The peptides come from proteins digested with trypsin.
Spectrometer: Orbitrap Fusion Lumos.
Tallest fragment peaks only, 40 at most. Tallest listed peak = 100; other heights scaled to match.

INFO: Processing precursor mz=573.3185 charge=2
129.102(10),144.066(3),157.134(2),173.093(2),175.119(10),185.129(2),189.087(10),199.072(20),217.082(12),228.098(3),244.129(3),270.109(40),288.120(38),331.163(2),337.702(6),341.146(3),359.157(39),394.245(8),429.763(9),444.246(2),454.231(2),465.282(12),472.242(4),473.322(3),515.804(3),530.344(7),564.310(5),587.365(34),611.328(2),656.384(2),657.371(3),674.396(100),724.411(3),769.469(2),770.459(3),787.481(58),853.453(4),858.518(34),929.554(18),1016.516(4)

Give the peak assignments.
- y1 +R, 175.119
- y4 +GLK, 473.322
- y5 +G, 530.344
- y6 +G, 587.365
- y7 +S, 674.396
- y7^2, 337.702
- y8 +L, 787.481
- y8^2, 394.245
- y9 +A, 858.518
- y9^2, 429.763
- y10 +A, 929.554
- y10^2, 465.282
- y11^2 +T, 515.804
- b2 +DT, 217.082
- b3 +A, 288.120
- b4 +A, 359.157
- b5 +L, 472.242
- y7-H2O, 656.384
- y7-NH3, 657.371
- y8-H2O, 769.469
- y8-NH3, 770.459
- b2-H2O, 199.072
- b3-H2O, 270.109
- b4-H2O, 341.146
- b5-H2O, 454.231
- a2, 189.087
- a4, 331.163
- a5, 444.246
- p-H2O^2, 564.310
- internal AL-CO, 157.134
- internal TA, 173.093
- internal AL, 185.129
- internal TAA, 244.129

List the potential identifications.
DTAALSGGGLKR (0.99)